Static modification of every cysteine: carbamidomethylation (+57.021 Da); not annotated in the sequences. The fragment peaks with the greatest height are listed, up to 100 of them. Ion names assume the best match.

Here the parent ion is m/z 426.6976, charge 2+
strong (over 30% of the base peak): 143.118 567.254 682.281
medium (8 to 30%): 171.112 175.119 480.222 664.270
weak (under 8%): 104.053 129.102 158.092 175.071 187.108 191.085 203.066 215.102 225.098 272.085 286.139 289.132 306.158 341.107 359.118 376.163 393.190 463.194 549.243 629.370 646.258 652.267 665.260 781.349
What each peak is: 104.053 is immonium M, 143.118 is a2, 158.092 is y1-NH3, 171.112 is b2, 175.071 is int(SS), 175.119 is y1, 187.108 is int(VD-CO), 203.066 is int(DS), 215.102 is int(VD), 286.139 is b3, 289.132 is y2-NH3, 306.158 is y2, 376.163 is y3-NH3, 393.190 is y3, 463.194 is y4-NH3, 480.222 is y4, 549.243 is y5-H2O, 567.254 is y5, 664.270 is y6-H2O, 665.260 is y6-NH3, 682.281 is y6, 781.349 is y7
Best candidate: AVDSSSMR (secure)
Bond coverage: 7 of 7
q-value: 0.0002
Neutral mass: 851.381 Da

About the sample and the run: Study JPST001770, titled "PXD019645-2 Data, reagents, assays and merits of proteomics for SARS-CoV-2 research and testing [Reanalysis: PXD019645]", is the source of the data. Proteins were proteolysed with trypsin. The instrument was Orbitrap Fusion Lumos.